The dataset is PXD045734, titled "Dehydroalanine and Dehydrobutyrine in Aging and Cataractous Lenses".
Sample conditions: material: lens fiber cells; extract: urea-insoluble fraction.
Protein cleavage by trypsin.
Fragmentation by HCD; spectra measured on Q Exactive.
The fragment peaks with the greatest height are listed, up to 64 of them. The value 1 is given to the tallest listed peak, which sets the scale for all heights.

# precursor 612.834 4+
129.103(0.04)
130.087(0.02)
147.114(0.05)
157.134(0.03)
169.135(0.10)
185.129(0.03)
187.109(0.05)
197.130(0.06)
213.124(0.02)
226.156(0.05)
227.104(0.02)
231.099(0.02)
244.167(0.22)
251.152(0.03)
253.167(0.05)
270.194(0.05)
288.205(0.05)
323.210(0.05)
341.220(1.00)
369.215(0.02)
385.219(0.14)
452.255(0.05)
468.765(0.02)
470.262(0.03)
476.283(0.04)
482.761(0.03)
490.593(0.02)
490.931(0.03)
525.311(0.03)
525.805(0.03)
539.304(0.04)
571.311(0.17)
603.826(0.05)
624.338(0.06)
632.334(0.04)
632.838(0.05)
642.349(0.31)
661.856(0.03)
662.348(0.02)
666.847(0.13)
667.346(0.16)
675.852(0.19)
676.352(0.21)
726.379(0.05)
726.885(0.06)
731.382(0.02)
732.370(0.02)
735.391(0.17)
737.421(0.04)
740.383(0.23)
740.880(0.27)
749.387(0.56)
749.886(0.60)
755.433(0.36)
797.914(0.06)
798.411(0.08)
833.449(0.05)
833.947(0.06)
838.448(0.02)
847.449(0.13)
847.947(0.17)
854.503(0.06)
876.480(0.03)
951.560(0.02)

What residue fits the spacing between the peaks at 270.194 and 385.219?
They sit 115.025 apart, and that matches aspartate (D) (residue mass 115.027).

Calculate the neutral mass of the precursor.
2447.307 Da, the result of (m/z minus 1.00728) times 4.

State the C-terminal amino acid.
Lysine, symbol K.

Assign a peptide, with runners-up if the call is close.
LRDKQWHLEGSFPVLATEPPK (99%)

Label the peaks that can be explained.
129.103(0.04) [y1-H2O]
130.087(0.02) [y1-NH3]
147.114(0.05) [y1]
157.134(0.03) [int(LA-CO)]
169.135(0.10) [int(PV-CO)]
185.129(0.03) [int(LA)]
187.109(0.05) [?]
197.130(0.06) [int(PV)]
213.124(0.02) [?]
226.156(0.05) [y2-H2O]
227.104(0.02) [int(EP)]
231.099(0.02) [int(TE)]
244.167(0.22) [y2]
251.152(0.03) [int(HL)]
253.167(0.05) [b2-NH3]
270.194(0.05) [b2]
288.205(0.05) [?]
323.210(0.05) [y3-H2O]
341.220(1.00) [y3]
369.215(0.02) [y7-H2O 2+]
385.219(0.14) [b3]
452.255(0.05) [y4-H2O]
468.765(0.02) [?]
470.262(0.03) [y4]
476.283(0.04) [y9 2+]
482.761(0.03) [b7 2+]
490.593(0.02) [?]
490.931(0.03) [?]
525.311(0.03) [?]
525.805(0.03) [?]
539.304(0.04) [b8 2+]
571.311(0.17) [y5]
603.826(0.05) [b9 2+]
624.338(0.06) [?]
632.334(0.04) [b10 2+]
632.838(0.05) [b10 2+ isotope]
642.349(0.31) [y6]
661.856(0.03) [?]
662.348(0.02) [?]
666.847(0.13) [b11-H2O 2+]
667.346(0.16) [b11-NH3 2+]
675.852(0.19) [b11 2+]
676.352(0.21) [b11 2+ isotope]
726.379(0.05) [?]
726.885(0.06) [?]
731.382(0.02) [?]
732.370(0.02) [?]
735.391(0.17) [?]
737.421(0.04) [y7-H2O]
740.383(0.23) [b12-H2O 2+]
740.880(0.27) [b12-NH3 2+]
749.387(0.56) [b12 2+]
749.886(0.60) [b12 2+ isotope]
755.433(0.36) [y7]
797.914(0.06) [b13 2+]
798.411(0.08) [b13 2+ isotope]
833.449(0.05) [?]
833.947(0.06) [?]
838.448(0.02) [b14-H2O 2+]
847.449(0.13) [b14 2+]
847.947(0.17) [b14 2+ isotope]
854.503(0.06) [y8]
876.480(0.03) [?]
951.560(0.02) [y9]

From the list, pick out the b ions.
b2, b3, b7, b8, b9, b10, b11, b12, b13 and b14.